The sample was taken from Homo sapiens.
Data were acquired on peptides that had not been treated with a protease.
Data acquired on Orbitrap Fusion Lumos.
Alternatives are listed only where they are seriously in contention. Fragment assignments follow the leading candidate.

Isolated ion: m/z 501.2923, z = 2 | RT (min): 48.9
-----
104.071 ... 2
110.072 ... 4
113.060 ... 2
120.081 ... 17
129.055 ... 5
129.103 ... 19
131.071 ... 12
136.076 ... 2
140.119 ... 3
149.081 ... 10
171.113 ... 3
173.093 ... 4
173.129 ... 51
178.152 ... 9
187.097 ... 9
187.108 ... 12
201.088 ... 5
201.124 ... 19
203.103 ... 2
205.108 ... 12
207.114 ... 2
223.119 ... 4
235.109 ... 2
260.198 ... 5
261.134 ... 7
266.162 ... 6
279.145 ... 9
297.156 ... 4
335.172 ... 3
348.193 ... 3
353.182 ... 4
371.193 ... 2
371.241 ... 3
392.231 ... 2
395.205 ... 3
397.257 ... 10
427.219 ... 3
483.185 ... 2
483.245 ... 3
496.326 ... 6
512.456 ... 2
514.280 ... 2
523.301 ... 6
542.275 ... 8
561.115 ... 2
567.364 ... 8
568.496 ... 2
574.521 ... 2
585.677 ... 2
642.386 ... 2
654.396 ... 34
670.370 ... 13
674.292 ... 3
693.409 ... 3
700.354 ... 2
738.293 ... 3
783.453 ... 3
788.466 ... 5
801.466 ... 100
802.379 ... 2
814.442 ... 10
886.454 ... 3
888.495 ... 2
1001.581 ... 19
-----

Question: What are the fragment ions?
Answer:
- 260.20: y2 +KI
- 397.26: y3 +H
- 496.33: y4 +V
- 567.36: y5 +A
- 654.40: y6 +S
- 801.47: y7 +F
- 201.12: b2 +SL
- 348.19: b3 +F
- 783.45: y7-H2O
- 392.23: y7-H2O^2
- 173.13: a2
- 1001.58: precursor
- 171.11: internal-AV
- 207.11: internal-FS-CO
- 235.11: internal-FS
- 266.16: internal-HK
- 395.21: internal-SAVH
- 110.07: immonium H
- 120.08: immonium F

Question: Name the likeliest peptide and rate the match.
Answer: SLFSAVHKI
Assignment confidence: 99%
Competing matches: none in contention

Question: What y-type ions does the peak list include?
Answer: y2, y3, y4, y5, y6 and y7.

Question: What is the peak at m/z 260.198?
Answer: The signal at m/z 260.198 is annotated y2: the last 2 residues (KI), charge 1+.

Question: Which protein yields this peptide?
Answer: Erlin-2 (ERLIN2, O94905), residues 18 to 26.